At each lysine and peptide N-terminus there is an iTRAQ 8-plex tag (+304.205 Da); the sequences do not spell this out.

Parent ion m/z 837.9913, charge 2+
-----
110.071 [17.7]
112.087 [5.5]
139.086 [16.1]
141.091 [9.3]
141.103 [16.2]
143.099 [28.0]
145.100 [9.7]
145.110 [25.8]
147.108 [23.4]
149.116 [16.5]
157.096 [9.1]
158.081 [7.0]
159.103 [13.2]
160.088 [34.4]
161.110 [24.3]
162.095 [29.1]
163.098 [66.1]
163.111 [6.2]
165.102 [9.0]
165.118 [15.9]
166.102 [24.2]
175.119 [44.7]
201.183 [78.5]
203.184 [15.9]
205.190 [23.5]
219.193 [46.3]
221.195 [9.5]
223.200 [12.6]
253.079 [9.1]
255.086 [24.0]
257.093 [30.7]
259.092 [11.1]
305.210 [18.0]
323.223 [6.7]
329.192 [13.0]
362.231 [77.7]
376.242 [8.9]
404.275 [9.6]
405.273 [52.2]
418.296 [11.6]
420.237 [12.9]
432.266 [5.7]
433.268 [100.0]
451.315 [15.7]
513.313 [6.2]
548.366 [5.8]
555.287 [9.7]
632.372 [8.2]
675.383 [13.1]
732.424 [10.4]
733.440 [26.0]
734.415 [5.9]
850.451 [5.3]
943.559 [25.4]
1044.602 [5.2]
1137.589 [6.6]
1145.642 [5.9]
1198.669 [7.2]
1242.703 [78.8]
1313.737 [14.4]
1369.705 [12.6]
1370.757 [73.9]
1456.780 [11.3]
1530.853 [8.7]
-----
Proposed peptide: GAPTTPLTSVAVTR
P(correct): 0.99
Modifications: only the fixed ones | Elemental formula: C66[13C]7H127N20[15N]O23 | Monoisotopic mass: 1673.9619 Da | Matched intensity: 32% | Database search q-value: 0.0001 | Organism: Acanthochromis polyacanthus | Precursor neutral mass: 1673.968 Da | Residues whose order the peaks leave open: P6-T8, S9-T13
Assigned peaks: 112.09: R-17 immonium, 175.12: y1, 305.21: tag ion, 362.23: b1, 405.27: a2, 433.27: b2, 632.37: y6, 732.42: b5, 943.56: y9, 1044.60: y10, 1145.64: y11, 1242.70: y12, 1313.74: y13

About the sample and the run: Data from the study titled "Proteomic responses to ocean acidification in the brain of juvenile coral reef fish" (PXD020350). The biological source of the sample is Acanthochromis polyacanthus. Recorded for this sample: material: whole brain; time: juvenile, 5 weeks old; extract: protein, tryptic peptides, SCX fractionated; mixed channels: control and elevated CO2 (short-term, long-term, inter-generational) for sensitive and tolerant parental phenotypes. The protease here was trypsin. Spectra from Q Exactive HF.